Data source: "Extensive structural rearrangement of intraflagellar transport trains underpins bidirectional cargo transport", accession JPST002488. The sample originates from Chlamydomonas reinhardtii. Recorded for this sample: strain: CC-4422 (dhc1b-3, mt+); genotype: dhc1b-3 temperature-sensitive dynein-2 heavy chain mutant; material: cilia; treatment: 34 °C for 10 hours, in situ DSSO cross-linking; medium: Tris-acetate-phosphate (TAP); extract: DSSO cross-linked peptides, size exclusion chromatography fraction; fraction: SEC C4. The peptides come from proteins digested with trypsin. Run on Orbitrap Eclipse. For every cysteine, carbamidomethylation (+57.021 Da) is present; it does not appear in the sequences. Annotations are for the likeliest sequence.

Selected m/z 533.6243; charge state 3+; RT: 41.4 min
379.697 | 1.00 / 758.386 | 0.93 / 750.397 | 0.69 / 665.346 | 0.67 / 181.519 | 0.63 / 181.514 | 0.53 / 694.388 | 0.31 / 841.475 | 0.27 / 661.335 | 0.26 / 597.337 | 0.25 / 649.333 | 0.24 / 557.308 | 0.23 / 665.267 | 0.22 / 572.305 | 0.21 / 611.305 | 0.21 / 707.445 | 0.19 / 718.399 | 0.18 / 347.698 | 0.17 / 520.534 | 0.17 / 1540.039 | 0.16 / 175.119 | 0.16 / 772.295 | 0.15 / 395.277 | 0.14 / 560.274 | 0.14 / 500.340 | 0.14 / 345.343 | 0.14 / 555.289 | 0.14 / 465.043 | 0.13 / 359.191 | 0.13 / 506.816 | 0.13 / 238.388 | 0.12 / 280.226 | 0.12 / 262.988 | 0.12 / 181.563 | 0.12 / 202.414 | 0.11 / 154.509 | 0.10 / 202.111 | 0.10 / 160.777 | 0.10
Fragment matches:
ion	m/z
y1+	175.119
y5+	661.335
y6+	758.386
y6++	379.697
y10++	557.308
y12++	665.346
y14++	750.397
b9+	841.475
y5-CH4SO+	597.337
y6-CH4SO+	694.388
y6-CH4SO++	347.698
y14-CH4SO++	718.399
Potential peptides: {"VGIDTGGKIPPEIM[Oxidation]R": 0.90}
Modified residues: oxidation on M14
Share of listed intensity explained: 52%
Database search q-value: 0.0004
Precursor neutral mass: 1597.851 Da